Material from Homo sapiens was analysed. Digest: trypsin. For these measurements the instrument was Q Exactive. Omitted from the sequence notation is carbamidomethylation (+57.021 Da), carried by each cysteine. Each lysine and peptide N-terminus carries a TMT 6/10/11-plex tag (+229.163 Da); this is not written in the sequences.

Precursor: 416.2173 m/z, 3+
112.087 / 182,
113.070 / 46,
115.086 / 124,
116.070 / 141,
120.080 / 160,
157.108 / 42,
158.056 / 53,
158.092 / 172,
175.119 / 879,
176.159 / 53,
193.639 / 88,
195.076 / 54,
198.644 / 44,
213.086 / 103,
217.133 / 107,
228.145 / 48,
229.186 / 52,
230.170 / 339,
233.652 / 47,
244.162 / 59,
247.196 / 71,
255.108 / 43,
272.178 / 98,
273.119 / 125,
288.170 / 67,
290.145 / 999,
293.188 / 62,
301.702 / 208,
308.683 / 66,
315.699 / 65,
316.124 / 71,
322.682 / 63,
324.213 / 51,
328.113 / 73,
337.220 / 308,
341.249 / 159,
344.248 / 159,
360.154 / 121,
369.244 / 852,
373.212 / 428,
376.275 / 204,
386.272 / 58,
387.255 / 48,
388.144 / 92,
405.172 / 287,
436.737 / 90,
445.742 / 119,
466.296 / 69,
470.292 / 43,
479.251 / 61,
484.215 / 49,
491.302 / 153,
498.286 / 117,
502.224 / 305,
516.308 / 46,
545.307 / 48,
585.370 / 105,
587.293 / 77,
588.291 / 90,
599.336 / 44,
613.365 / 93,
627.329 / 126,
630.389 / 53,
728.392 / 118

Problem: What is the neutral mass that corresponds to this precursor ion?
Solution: Take the m/z, subtract 1.00728, multiply what remains by 3, and you get 1245.630 Da.

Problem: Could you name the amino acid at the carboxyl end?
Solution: R, arginine.

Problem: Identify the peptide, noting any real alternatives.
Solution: RPFDPN[Deamidated]DR - near certain

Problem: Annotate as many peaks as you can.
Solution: 175.119 = y1, 290.145 = y2, 405.172 = y3, 502.224 = y4, 386.272 = b1, 193.639 = b1^2, 630.389 = b3, 315.699 = b3^2, 373.212 = b4^2, 479.251 = b6^2, 157.108 = y1-18, 158.092 = y1-17, 273.119 = y2-17, 388.144 = y3-17, 484.215 = y4-18, 466.296 = b2-17, 233.652 = b2-17^2, 613.365 = b3-17, 728.392 = b4-17, 213.086 = internal DP, 328.113 = internal DPN[Deamidated], 360.154 = internal PFD, 112.087 = immonium R-17, 120.080 = immonium F, 230.170 = tag ion

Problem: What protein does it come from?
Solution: Serine/arginine-rich splicing factor 7 (SRSF7, Q16629), residues 98 to 105.

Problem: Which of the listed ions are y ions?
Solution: y1, y2, y3 and y4.

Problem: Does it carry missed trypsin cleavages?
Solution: No missed sites.

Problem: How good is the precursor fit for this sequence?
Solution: Calc. m/z 416.2174, error -0.3 ppm.